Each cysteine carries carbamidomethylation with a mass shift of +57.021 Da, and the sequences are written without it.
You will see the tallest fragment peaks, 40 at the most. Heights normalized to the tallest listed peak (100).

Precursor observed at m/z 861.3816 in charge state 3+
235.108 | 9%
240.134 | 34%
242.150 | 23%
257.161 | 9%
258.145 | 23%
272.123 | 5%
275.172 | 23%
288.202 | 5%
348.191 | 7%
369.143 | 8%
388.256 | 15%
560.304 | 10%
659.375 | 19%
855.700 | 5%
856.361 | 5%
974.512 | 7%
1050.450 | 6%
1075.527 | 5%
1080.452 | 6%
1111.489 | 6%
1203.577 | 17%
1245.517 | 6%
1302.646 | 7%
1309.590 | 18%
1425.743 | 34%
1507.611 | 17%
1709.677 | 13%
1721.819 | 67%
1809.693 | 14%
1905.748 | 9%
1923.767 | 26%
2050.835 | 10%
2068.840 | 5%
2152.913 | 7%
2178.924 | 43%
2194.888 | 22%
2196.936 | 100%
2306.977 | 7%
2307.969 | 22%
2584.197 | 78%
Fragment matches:
275.172 → y2
388.256 → y3
560.304 → y5
659.375 → y6
1075.527 → y10
1050.450 → y19²⁺
2196.936 → y20
258.145 → b3
1245.517 → b12
1507.611 → b14
1709.677 → b16
1923.767 → b18
2194.888 → b21
2307.969 → b22
257.161 → y2-H2O
2178.924 → y20-H2O
2306.977 → y21-H2O
240.134 → b3-H2O
1905.748 → b18-H2O
855.700 → parent-NH3³⁺
242.150 → int(LQ)
272.123 → int(DVG)
Match: GSLQPGTSHVNEFDSDVDVGDLQK plus a calcium ion in place of two protons (+37.947 Da), site not determined, 40% / another sequence or form, 60%
Neutral mass: 2581.123 Da

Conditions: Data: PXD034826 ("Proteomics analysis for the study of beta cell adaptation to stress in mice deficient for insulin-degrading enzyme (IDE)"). Organism: Mus musculus. Experimental condition: strain: NOD; material: pancreatic islets. Proteolysis was carried out with trypsin. Mass spectrometer used: timsTOF. The peak lists were processed by MaxQuant, which moves fragments of known charge to their 1+ m/z.